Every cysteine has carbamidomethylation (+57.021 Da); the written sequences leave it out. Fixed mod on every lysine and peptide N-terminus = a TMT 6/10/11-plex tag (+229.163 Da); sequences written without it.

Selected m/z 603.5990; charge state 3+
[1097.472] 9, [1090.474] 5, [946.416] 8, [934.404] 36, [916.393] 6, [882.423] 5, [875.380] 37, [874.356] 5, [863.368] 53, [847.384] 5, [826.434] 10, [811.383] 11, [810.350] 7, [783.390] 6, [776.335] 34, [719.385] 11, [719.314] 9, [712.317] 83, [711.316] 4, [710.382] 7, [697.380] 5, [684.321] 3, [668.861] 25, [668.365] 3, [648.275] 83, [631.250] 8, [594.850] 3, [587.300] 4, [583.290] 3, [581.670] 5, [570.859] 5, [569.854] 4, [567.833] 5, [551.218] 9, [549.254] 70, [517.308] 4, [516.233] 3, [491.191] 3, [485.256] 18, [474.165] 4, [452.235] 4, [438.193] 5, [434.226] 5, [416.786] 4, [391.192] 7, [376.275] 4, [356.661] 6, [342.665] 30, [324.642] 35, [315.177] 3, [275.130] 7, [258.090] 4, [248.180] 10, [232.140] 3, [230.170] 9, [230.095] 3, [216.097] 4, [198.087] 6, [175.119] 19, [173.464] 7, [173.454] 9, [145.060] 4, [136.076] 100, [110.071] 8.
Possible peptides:
- GM[Oxidation]DYYASGAPCTDR (confidence 0.99)
Modifications: oxidation on M2
Formula: C72[13C]4H114N19[15N]O27S2
Theoretical neutral mass: 1807.7708 Da
Precursor mass error: +2.4 ppm
Share of listed intensity explained: 76%
Bonds covered: 11 of 13
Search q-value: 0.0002
Protein match: Sperm microtubule inner protein 6 (SPMIP6, Q8NCR6)
Residues: 210-223
Measured neutral mass: 1807.775 Da
Fragment ions: Imm-Y 136.076, internal SG 145.060, y1 175.119, internal ASG-H2O 198.087, internal ASG 216.097, internal PC-CO 230.095, intact tag 230.170, internal PC 258.090, y5++ 324.642, y3 391.192, b2 434.226, internal PCTD 474.165, b3-CH4SO 485.256, b3 549.254, y4 551.218, y5-NH3 631.250, y5 648.275, a4 684.321, b4 712.317, y6 719.314, y7 776.335, b5-CH4SO 811.383, a5 847.384, y8 863.368, b5 875.380, b6-CH4SO 882.423, y9-H2O 916.393, y9 934.404, b6 946.416, b8 1090.474, y10 1097.472

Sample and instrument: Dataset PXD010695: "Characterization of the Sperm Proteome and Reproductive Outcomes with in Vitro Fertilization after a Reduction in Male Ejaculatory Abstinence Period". This one is from Homo sapiens. The enzyme used for digestion was trypsin. Acquisition: HCD on Orbitrap Fusion.